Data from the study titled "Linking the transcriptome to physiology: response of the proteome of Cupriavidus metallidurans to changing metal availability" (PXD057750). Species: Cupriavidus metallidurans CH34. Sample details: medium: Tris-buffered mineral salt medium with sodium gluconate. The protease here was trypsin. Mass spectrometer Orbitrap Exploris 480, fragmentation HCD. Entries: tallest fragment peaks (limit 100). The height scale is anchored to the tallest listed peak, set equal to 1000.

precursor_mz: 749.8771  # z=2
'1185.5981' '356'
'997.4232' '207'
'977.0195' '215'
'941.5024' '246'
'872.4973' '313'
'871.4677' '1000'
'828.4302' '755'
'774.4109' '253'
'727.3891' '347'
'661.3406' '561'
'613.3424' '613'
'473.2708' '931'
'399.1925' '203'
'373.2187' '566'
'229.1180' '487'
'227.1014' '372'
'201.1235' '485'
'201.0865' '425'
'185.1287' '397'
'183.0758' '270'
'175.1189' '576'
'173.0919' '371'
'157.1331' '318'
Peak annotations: a2 173.0919, y1 175.1189, b2-H2O 183.0758, b2 201.0865, y5 613.3424, y6 727.3891, y7 828.4302, y8 941.5024, y10 1185.5981
Matches:
1. EAIDEITNPVNQR | very high
PTMs: none | Precursor mass error: -1.8 ppm | Matched intensity: 39% | Bond coverage: 7 of 12 | Protein's organism: Cupriavidus metallidurans | Neutral mass: 1497.740 Da | Order taken from the database: E1-A2, D4-E5, P9-Q12